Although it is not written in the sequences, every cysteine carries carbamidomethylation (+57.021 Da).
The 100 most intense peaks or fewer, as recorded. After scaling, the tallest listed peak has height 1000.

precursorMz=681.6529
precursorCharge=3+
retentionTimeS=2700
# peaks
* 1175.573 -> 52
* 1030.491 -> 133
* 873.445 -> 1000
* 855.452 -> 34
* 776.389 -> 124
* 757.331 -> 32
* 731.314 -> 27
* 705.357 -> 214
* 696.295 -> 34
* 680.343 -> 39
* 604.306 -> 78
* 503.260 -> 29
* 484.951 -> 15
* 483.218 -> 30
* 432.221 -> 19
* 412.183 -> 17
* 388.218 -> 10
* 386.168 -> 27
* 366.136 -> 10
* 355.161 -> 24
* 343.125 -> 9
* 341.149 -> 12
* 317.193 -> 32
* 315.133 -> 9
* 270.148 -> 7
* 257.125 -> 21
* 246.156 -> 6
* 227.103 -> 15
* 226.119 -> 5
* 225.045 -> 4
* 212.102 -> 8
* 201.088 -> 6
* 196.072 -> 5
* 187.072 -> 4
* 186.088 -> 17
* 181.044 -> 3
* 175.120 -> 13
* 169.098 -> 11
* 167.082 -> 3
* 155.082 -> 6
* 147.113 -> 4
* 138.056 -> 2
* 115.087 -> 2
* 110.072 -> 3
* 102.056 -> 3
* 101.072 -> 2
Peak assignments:
ion	m/z
Q immonium	101.072
E immonium	102.056
int(AP)	169.098
y1	175.120
b2	186.088
int(AD)	187.072
int(AE)	201.088
int(EP)	227.103
y2	246.156
b3	257.125
int(PAT)	270.148
int(NAE)	315.133
y3	317.193
int(PEQ)	355.161
b4	386.168
int(NAEP)	412.183
y4	432.221
b5	483.218
y5	503.260
y6	604.306
y7	705.357
y8	776.389
y9	873.445
y13	1175.573
Matches:
1. ANAEPEQGAGSSAPATTADAAR (prob. 99%)
Monoisotopic mass: 2041.9301 Da
Error: +3.3 ppm
Intensity explained: 81%
Bonds covered: 14 of 21
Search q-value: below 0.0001
Residues the ladder does not order: A1-N2, E6-A9, G10-A13

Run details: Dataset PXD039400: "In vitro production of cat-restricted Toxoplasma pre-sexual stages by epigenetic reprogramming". Species in the dataset: Homo sapiens and Toxoplasma gondii RH. Experimental condition: strain: RH AP2XII-1 mAID / AP2XI-2 mAID; material: infected human foreskin fibroblast cells; genotype: AP2XII-1 and AP2XI-2 conditional double knockdown (auxin-inducible degron); treatment: indole-3-acetic acid (AP2 depletion); time: 48 h; medium: DMEM with 10% fetal bovine serum. Cleaved with trypsin. Acquired on Q Exactive HF.